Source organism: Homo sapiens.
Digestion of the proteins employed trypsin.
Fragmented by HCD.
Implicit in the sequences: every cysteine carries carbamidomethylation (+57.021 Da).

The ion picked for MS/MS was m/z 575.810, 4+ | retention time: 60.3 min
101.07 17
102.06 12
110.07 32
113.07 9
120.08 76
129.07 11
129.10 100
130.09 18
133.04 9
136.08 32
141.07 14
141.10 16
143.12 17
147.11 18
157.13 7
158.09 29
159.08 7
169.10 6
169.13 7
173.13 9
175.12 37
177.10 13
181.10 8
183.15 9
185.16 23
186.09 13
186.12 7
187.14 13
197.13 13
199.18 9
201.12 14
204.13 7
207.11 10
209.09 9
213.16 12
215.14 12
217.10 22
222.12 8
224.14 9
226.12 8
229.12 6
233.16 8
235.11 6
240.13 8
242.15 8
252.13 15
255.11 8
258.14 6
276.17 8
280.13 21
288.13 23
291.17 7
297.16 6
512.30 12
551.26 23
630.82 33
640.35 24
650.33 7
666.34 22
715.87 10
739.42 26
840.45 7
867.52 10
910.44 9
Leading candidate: NALQQEN[Deamidated]HIIDGVKVQVHTR (35%); else NALQ[Deamidated]QENHIIDGVKVQVHTR (25%); else NALQQ[Deamidated]ENHIIDGVKVQVHTR (20%); else NALQQENHIIDGVKVQVHTR via the M+1 peak (5%)
Protein match: SRA stem-loop-interacting RNA-binding protein, mitochondrial (SLIRP, Q9GZT3)
Taxon: Homo sapiens
Fragment annotation under the best match:
175.12 y1
110.07 H immonium
158.09 a2
739.42 y6
640.35 y5
101.07 Q immonium
186.09 b2
102.06 E immonium
512.30 y4
867.52 y7
276.17 y2